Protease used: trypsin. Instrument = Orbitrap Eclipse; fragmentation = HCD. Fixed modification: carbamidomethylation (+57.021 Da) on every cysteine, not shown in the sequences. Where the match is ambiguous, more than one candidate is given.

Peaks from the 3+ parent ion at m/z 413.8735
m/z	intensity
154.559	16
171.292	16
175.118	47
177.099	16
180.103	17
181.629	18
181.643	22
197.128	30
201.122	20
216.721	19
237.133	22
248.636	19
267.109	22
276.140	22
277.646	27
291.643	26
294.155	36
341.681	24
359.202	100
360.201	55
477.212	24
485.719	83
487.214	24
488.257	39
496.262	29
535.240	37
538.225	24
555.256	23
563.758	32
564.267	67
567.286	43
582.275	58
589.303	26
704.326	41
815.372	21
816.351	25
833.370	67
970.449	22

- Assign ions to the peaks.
  y3 at 360.201; y4 at 488.257; y5 at 589.303; y6 at 704.326; y7 at 833.370; y8 at 970.449; y8^2+ at 485.719; y10^2+ at 563.758; y7-H2O at 815.372; y7-NH3 at 816.351; y8-NH3^2+ at 477.212; y10-NH3^2+ at 555.256; int GVH at 294.155

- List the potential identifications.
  {"LGVHEDTQNRA": 0.99}

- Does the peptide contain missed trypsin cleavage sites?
  1 found, after R10.

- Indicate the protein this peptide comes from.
  ATP-dependent molecular chaperone HSC82 (HSC82, P15108), residues 423 to 433 (not unique: other genes encoding it, 1).